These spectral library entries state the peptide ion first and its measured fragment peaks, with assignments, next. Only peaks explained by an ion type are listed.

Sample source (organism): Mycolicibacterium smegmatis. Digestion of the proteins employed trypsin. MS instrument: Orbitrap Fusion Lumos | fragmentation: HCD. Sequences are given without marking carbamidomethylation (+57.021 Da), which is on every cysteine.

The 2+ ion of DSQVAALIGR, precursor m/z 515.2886
600.3800 (int. 1.000) (y6)
699.4478 (int. 0.415) (y7)
529.3437 (int. 0.310) (y5)
101.0705 (int. 0.299) (Q immonium)
331.1232 (int. 0.170) (b3)
313.1131 (int. 0.166) (b3-H2O)
232.1388 (int. 0.154) (y2)
458.3069 (int. 0.151) (y4)
430.1910 (int. 0.131) (b4)
345.2222 (int. 0.121) (y3)
Certainty: 99%

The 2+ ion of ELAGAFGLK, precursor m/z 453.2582
592.3427 (int. 1.000) (y6)
215.1379 (int. 0.615) (a2)
663.3777 (int. 0.599) (y7)
464.2841 (int. 0.359) (y4)
535.3198 (int. 0.285) (y5)
225.1219 (int. 0.226) (b2-H2O)
353.1827 (int. 0.220) (b4-H2O)
120.0802 (int. 0.209) (F immonium)
317.2165 (int. 0.178) (y3)
129.1020 (int. 0.175) (y1-H2O)
147.1118 (int. 0.167) (y1)
Certainty: 99%

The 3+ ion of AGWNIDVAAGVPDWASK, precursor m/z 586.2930
703.3371 (int. 1.000) (y6)
352.1724 (int. 0.286) (y6 2+)
491.2591 (int. 0.194) (y4)
859.4257 (int. 0.157) (y8)
827.4002 (int. 0.128) (b8)
756.3647 (int. 0.110) (b7)
955.4565 (int. 0.107) (b10)
470.2009 (int. 0.102) (internal PDWA)
930.4645 (int. 0.087) (y9)
399.1643 (int. 0.081) (internal PDW)
159.0907 (int. 0.077) (W immonium)
606.2853 (int. 0.076) (y5)
305.1808 (int. 0.070) (y3)
234.1438 (int. 0.057) (y2)
542.2687 (int. 0.055) (b5)
557.2345 (int. 0.054) (internal PDWAS)
938.4365 (int. 0.051) (b10-NH3)
657.2968 (int. 0.047) (b6)
685.3253 (int. 0.046) (y6-H2O)
810.3791 (int. 0.045) (b8-NH3)
429.1871 (int. 0.044) (b4)
213.0854 (int. 0.044) (internal PD)
937.4469 (int. 0.038) (b10-H2O)
200.1382 (int. 0.032) (internal NI-CO)
525.2405 (int. 0.031) (b5-NH3)
228.1328 (int. 0.028) (internal NI)
147.1124 (int. 0.019) (y1)
Certainty: 99%

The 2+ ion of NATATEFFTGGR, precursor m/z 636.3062
684.3427 (int. 1.000) (y6)
985.4682 (int. 0.844) (y9)
158.0916 (int. 0.835) (a2)
914.4319 (int. 0.694) (y8)
1086.5146 (int. 0.661) (y10)
813.3852 (int. 0.614) (y7)
186.0863 (int. 0.602) (b2)
537.2761 (int. 0.495) (y5)
340.1597 (int. 0.492) (b4-H2O)
534.7565 (int. 0.439) (y10-H2O 2+)
269.1234 (int. 0.387) (b3-H2O)
390.2088 (int. 0.231) (y4)
270.1076 (int. 0.163) (b3-NH3)
287.1336 (int. 0.162) (b3)
448.7165 (int. 0.140) (y8-H2O 2+)
Certainty: 99%